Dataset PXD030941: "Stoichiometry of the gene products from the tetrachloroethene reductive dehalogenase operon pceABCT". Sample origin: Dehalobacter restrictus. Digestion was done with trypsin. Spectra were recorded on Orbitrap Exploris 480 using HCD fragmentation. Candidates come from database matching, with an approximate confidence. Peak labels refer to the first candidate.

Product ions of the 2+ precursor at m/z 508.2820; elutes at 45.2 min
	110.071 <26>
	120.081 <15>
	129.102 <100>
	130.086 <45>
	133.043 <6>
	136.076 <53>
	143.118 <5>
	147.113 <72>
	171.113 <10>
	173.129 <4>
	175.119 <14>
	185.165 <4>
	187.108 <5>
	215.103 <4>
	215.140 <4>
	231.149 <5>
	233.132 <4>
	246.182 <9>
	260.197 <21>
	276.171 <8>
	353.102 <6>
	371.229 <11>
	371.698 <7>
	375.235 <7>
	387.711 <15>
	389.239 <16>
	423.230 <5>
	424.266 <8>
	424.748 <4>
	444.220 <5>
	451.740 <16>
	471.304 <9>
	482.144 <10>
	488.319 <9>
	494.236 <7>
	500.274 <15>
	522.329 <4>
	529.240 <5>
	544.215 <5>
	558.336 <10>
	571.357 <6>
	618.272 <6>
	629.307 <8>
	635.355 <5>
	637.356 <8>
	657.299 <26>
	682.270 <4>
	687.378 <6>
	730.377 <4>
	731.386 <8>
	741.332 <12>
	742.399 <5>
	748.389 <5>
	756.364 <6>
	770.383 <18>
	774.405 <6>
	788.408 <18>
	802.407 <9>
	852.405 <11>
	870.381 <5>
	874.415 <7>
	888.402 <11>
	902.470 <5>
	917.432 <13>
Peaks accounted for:
m/z 110.071: Imm-H
m/z 129.102: y1-18
m/z 130.086: y1-17
m/z 136.076: Imm-Y
m/z 143.118: a2
m/z 147.113: y1
m/z 171.113: b2
m/z 246.182: y2
m/z 387.711: y6^2+
m/z 423.230: y7^2+
m/z 451.740: y8^2+
m/z 494.236: b5
m/z 522.329: y4
m/z 529.240: int HDYL
m/z 629.307: a6
m/z 637.356: y5
m/z 657.299: b6
m/z 770.383: b7
m/z 902.470: y8
Peptide: LGAHDYLVK
Certainty: high
Mods: none; Chemical formula: C47H74N12O13; Calculated mass: 1014.5498 Da; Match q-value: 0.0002